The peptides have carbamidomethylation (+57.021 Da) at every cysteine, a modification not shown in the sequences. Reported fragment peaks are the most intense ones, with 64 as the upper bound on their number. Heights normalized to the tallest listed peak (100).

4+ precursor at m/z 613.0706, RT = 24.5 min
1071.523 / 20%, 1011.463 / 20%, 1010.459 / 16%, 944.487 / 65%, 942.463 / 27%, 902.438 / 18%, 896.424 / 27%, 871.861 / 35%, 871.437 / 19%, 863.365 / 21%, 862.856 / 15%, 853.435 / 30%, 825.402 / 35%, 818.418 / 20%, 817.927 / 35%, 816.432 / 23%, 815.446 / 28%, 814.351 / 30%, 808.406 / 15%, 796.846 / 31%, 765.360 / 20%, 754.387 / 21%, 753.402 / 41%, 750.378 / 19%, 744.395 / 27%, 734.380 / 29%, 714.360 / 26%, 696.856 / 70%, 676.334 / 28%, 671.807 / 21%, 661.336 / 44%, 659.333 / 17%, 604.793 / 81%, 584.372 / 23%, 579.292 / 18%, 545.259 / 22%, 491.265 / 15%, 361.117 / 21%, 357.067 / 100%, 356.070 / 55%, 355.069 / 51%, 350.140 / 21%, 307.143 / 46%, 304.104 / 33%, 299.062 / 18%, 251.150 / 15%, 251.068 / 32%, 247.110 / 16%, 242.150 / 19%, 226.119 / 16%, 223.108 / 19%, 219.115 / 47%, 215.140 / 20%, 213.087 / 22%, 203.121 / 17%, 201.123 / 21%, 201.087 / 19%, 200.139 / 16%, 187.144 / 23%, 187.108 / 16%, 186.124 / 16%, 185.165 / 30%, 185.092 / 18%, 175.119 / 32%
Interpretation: KLQTLCAEIAIHEAHKDAICK
Conf.: 0.99
PTMs: only the fixed ones
Elemental formula: C105H177N31O32S2
Precursor error: -3.4 ppm
Share of listed intensity explained: 34%
Bond coverage: 13 of 20
Protein match: Spectrin beta chain (PMEA_00014507, A0AAU9X0S5)
Observed mass: 2448.253 Da
Stretches of unproven order: K1-L5, K16-D17, A18-I19, C20-K21
Identified fragments: y10(2+) = 604.793; y12(2+) = 696.856; b8 = 944.487; y2 = 307.143; y11(2+) = 661.336; y13(2+) = 753.402; y14(2+) = 817.927; y15(2+) = 853.435; y6 = 734.380; b7 = 815.446; b6 = 744.395; b5 = 584.372; b13(2+) = 754.387; CAE internal = 361.117; y9 = 1071.523; y7 = 871.437; y4 = 491.265

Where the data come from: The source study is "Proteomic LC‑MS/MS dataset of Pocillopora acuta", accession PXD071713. Source species: Pocillopora acuta. Sample details: material: whole larvae (pool of 10); time: stage 4 settler. Proteins were cut into peptides with trypsin. Recorded with HCD fragmentation (instrument: Q Exactive HF).